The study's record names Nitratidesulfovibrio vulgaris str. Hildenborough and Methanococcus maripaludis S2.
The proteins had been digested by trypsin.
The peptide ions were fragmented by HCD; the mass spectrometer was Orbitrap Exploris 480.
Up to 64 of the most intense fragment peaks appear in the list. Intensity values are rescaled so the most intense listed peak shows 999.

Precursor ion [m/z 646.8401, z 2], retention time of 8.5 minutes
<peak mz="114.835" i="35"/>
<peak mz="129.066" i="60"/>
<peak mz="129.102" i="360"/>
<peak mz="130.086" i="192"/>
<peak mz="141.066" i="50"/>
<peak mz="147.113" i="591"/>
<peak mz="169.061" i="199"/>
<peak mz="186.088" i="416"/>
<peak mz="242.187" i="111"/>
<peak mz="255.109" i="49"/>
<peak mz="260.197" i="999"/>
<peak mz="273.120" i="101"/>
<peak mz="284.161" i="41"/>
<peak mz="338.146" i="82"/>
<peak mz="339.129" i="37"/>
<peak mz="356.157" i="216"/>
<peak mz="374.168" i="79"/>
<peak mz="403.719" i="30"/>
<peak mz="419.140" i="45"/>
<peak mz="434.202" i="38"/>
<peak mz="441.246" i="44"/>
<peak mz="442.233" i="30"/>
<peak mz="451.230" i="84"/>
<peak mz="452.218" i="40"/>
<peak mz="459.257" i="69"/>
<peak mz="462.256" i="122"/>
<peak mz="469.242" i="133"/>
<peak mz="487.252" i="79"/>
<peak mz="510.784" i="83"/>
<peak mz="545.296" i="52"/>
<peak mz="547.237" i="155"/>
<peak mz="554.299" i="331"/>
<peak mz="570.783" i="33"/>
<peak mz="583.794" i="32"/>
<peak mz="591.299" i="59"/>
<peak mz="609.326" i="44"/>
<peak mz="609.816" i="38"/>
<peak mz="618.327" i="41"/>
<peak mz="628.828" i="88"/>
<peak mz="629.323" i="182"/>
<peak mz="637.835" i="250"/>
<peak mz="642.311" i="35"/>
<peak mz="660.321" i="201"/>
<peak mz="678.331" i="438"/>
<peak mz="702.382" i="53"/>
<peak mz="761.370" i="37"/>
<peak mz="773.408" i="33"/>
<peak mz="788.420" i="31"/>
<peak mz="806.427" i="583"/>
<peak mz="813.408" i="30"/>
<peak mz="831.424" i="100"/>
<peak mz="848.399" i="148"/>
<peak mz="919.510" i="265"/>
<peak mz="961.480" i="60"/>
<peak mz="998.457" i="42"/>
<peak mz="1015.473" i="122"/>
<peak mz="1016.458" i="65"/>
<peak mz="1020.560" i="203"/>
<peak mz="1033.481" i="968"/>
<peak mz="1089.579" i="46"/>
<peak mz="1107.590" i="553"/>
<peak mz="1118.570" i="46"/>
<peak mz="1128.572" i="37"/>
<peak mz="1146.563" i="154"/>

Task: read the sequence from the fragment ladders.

Neutral precursor mass: 1291.666 Da, from m/z 646.8401 at charge 2+.

The y series goes from the C-terminus, and its starting value is water plus a proton (19.018):
y1 147.113: +128.095 = K
y2 260.197: +113.084 = L/I
y4 462.256: +202.059 = a gap that could be A + M, or C + V, or D + S
y5 591.299: +129.043 = E
y6 678.331: +87.032 = S
y7 806.427: +128.096 = K
y8 919.510: +113.083 = L/I
y9 1020.560: +101.050 = T
y10 1107.590: +87.030 = S
Last y ion to whole peptide (MH+): 185.08 = a gap that could be A + N, or G + Q

b ions read from the N-terminal end; the starting point is a proton (1.007):
b2 186.088: +185.081 = a gap that could be A + N, or G + Q
b3 273.120: +87.032 = S
b4 374.168: +101.048 = T
b5 487.252: +113.084 = L/I
b7 702.382: +215.130 = a gap that could be K + S
b8 831.424: +129.042 = E
b10 1033.481: +202.057 = a gap that could be D + S
b11 1146.563: +113.082 = L/I
Gap between the last b ion and the whole peptide (MH+, less water): 128.10 = K

These singly charged ions give only part of the sequence: <gap 185.081>STLKSE<gap 202.057>LK. I and L are not distinguished.

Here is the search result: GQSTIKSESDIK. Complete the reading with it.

185.081: GQ, 185.080 by calculation
202.057: SD, 202.059 by calculation
The whole peptide comes to 1291.662 Da, against 1291.666 measured.

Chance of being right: 99%
Assignments: 129.102 = y(1)-H2O | 130.086 = y(1)-NH3 | 147.113 = y(1) | 169.061 = b(2)-NH3 | 186.088 = b(2) | 242.187 = y(2)-H2O | 255.109 = b(3)-H2O | 260.197 = y(2) | 273.120 = b(3) | 356.157 = b(4)-H2O | 374.168 = b(4) | 403.719 = y(7)²⁺ | 419.140 = internal SESD | 459.257 = a(5) | 462.256 = y(4) | 469.242 = b(5)-H2O | 487.252 = b(5) | 510.784 = y(9)²⁺ | 545.296 = y(10)-H2O²⁺ | 554.299 = y(10)²⁺ | 591.299 = y(5) | 609.326 = y(11)-H2O²⁺ | 609.816 = y(11)-NH3²⁺ | 618.327 = y(11)²⁺ | 637.835 = precursor-H2O²⁺ | 660.321 = y(6)-H2O | 678.331 = y(6) | 702.382 = b(7) | 788.420 = y(7)-H2O | 806.427 = y(7) | 813.408 = b(8)-H2O | 831.424 = b(8) | 919.510 = y(8) | 1015.473 = b(10)-H2O | 1016.458 = b(10)-NH3 | 1020.560 = y(9) | 1033.481 = b(10) | 1089.579 = y(10)-H2O | 1107.590 = y(10) | 1118.570 = a(11) | 1146.563 = b(11)